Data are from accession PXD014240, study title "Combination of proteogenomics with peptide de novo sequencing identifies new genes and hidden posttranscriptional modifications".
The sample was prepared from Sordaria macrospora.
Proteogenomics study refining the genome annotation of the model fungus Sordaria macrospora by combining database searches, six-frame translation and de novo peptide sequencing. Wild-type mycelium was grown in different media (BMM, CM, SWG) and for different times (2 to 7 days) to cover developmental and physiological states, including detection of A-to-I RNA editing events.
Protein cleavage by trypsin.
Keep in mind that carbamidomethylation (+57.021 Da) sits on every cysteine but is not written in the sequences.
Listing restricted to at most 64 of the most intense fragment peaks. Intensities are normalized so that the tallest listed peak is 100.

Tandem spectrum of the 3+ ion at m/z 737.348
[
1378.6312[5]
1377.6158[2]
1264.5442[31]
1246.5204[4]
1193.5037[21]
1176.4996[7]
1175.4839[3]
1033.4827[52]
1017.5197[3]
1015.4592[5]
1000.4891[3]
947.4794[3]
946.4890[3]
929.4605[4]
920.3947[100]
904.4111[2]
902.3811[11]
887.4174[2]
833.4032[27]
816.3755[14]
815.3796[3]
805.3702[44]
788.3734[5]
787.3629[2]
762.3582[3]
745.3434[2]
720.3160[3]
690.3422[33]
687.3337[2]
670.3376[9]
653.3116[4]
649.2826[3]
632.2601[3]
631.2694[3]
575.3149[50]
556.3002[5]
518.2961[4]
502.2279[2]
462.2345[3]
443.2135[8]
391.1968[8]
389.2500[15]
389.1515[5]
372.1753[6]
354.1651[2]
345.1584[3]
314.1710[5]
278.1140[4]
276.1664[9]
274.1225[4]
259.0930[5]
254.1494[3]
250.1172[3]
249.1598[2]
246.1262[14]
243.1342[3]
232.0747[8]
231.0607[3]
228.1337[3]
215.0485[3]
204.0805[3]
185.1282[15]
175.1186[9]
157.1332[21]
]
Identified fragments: y1 = 175.1186, y2 = 276.1664, y3 = 389.2500, y4 = 518.2961, y5 = 575.3149, y6 = 690.3422, y7 = 805.3702, y8 = 920.3947, y9 = 1033.4827, y10 = 1193.5037, y11 = 1264.5442, y12 = 1377.6158, b2 = 185.1282, b3 = 314.1710, b4 = 443.2135, b5 = 556.3002, b6 = 670.3376, b7 = 833.4032, b8 = 946.4890, b9 = 1017.5197, y7-H2O = 787.3629, y8-H2O = 902.3811, y9-H2O = 1015.4592, b6-NH3 = 653.3116, b7-NH3 = 816.3755, b8-NH3 = 929.4605, b9-NH3 = 1000.4891, a2 = 157.1332, int. AC-CO = 204.0805, int. LN = 228.1337, int. DD = 231.0607, int. AC = 232.0747, int. LE = 243.1342, int. CL-CO = 246.1262, int. NY-CO = 250.1172, int. EE = 259.0930, int. CL = 274.1225, int. NY = 278.1140, int. LAC = 345.1584, int. LEE-H2O = 354.1651, int. LEE = 372.1753, int. CLD = 389.1515, int. LNY = 391.1968, int. NYLA = 462.2345
Rank 1: ALEELNYLACLDDDGELTR
Confidence: confident, 99%
Theoretical neutral mass: 2209.0209 Da; Source protein: RNA helicase (SMACR_02354, A0A8S8ZYB8); Position in protein: 509-527; Protein's organism: Sordaria macrospora; Observed mass: 2209.022 Da